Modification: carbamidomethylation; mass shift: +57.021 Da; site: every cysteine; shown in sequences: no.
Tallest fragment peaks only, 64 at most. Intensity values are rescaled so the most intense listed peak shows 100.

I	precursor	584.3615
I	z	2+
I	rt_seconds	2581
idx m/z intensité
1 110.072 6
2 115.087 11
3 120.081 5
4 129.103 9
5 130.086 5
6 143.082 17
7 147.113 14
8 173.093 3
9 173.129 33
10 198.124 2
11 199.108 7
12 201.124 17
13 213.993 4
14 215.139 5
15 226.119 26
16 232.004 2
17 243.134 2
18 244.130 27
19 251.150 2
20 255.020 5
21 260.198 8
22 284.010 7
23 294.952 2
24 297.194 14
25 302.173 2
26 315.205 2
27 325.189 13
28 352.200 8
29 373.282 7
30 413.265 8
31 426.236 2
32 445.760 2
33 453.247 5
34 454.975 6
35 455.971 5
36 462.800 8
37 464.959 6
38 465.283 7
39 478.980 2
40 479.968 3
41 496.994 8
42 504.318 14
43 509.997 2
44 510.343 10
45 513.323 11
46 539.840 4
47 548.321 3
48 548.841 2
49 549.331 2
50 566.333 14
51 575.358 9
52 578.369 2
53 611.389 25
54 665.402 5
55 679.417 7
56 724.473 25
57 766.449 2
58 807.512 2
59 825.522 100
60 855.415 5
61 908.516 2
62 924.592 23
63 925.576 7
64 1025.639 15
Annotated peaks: 825.522: y7 | 173.129: internal TV-CO | 244.130: b3 | 226.119: b3-H2O | 611.389: y5 | 724.473: y6 | 924.592: y8 | 143.082: b2 | 201.124: internal TV | 1025.639: y9 | 147.113: y1 | 297.194: y5-H2O 2+ | 504.318: y9-H2O 2+ | 325.189: b4-H2O | 513.323: y9 2+ | 115.087: a2 | 510.343: y4 | 129.103: y1-H2O | 575.358: precursor-H2O 2+ | 352.200: internal ITH | 260.198: y2 | 462.800: y8 2+ | 413.265: y7 2+ | 373.282: y3 | 465.283: internal ITHL | 110.072: immonium H | 453.247: internal TITH | 130.086: y1-NH3 | 215.139: internal TI | 539.840: y10-H2O 2+ | 173.093: internal AT | 548.841: y10 2+ | 251.150: internal HL | 302.173: internal TVT | 426.236: b5-H2O | 908.516: b9 | 445.760: b9-H2O 2+ | 807.512: y7-H2O
Possible identities:
1) AATVTITHLLK (confidence 99%)
Chemical formula: C53H94N14O15 | Calculated monoisotopic mass: 1166.7023 Da | Precursor mass error: +5.3 ppm | Matched intensity: 81% | Bonds covered: 10 of 10 | Source protein: Cystathionine gamma-lyase (CTH, P32929) | Precursor neutral mass: 1166.708 Da

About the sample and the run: The material is from Homo sapiens. Peptide fragmentation: HCD.